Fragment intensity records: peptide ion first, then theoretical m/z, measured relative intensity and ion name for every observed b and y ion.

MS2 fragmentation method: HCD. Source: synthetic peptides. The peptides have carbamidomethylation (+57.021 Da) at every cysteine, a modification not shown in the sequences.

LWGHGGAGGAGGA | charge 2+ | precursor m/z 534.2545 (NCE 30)
(147.076;100) [y2]
(204.098;81) [y3]
(300.171;24) [b2]
(432.709;21) [b10^2]
(461.220;27) [b11^2]
(489.731;21) [b12^2]
(679.331;33) [b7]
(736.353;22) [b8]
(768.338;45) [y11]
(793.374;52) [b9]
(864.411;100) [b10]
(921.433;52) [b11]
(954.418;26) [y12]

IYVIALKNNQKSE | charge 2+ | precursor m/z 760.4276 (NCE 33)
(235.092;4) [y2]
(277.155;100) [b2]
(363.187;12) [y3]
(376.223;48) [b3]
(480.759;1) [y8^2]
(489.307;5) [b4]
(491.246;2) [y4]
(516.278;5) [y9^2]
(560.344;11) [b5]
(572.820;11) [y10^2]
(605.289;3) [y5]
(622.354;10) [y11^2]
(673.428;3) [b6]
(686.901;4) [b12^2]
(703.886;7) [y12^2]
(719.332;10) [y6]
(847.427;16) [y7]
(915.566;2) [b8]
(960.511;16) [y8]
(1029.609;2) [b9]
(1031.548;30) [y9]
(1144.632;21) [y10]
(1157.668;3) [b10]
(1243.700;11) [y11]

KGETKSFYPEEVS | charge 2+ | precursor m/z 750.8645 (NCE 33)
(106.050;11) [y1]
(186.124;5) [b2]
(205.118;31) [y2]
(315.166;10) [b3]
(334.161;6) [y3]
(416.214;8) [b4]
(463.203;1) [y4]
(471.240;9) [b8^2]
(519.766;14) [b9^2]
(544.309;21) [b5]
(560.256;33) [y5]
(584.288;38) [b10^2]
(631.341;4) [b6]
(648.809;100) [b11^2]
(698.343;18) [b12^2]
(723.320;5) [y6]
(778.409;16) [b7]
(941.473;89) [b8]
(1038.526;4) [b9]
(1085.515;2) [y9]
(1167.568;13) [b10]
(1296.611;29) [b11]
(1372.627;2) [y12]